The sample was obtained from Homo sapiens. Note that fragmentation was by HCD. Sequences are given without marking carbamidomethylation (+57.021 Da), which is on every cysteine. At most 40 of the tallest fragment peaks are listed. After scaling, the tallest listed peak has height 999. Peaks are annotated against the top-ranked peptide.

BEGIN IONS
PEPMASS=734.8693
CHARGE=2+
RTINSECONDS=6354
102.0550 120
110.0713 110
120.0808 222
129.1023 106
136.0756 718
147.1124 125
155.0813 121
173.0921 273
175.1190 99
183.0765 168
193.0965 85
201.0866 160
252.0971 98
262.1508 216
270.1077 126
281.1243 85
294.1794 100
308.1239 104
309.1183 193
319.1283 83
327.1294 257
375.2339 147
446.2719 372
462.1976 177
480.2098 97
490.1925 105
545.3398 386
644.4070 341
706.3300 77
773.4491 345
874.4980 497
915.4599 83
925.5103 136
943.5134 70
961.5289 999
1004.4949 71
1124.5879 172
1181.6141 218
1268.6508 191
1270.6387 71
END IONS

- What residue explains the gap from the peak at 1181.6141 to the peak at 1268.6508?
  The distance between the peaks is 87.0367, which fits the residue mass of serine (S), 87.0320.

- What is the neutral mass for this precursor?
  1467.724 Da, i.e. (m/z − 1.00728) × 2.

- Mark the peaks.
  961.53 y9+ | 136.08 immonium Y | 874.50 y8+ | 545.34 y5+ | 446.27 y4+ | 773.45 y7+ | 644.41 y6+ | 173.09 a2+ | 327.13 b4-H2O+ | 1181.61 y11+ | 262.15 y2+ | 1268.65 y12+ | 1124.59 y10+ | 183.08 b2-H2O+ | 201.09 b2+ | 375.23 y3+ | 270.11 b3-H2O+ | 102.06 a1+ | 490.19 b5-H2O+ | 308.12 internal SGY | 175.12 y1+ | 943.51 y9-H2O+

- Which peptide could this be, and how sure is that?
  EASGYSTEVVALSR (secure, 99%)

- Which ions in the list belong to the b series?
  b2.

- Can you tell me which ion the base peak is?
  Ion y9+ is the peak at m/z 961.5289: the last 9 residues (STEVVALSR), charge 1+.

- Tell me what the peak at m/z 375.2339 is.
  mz=375.2339; ion=y3+; description=the last 3 residues (LSR), charge 1+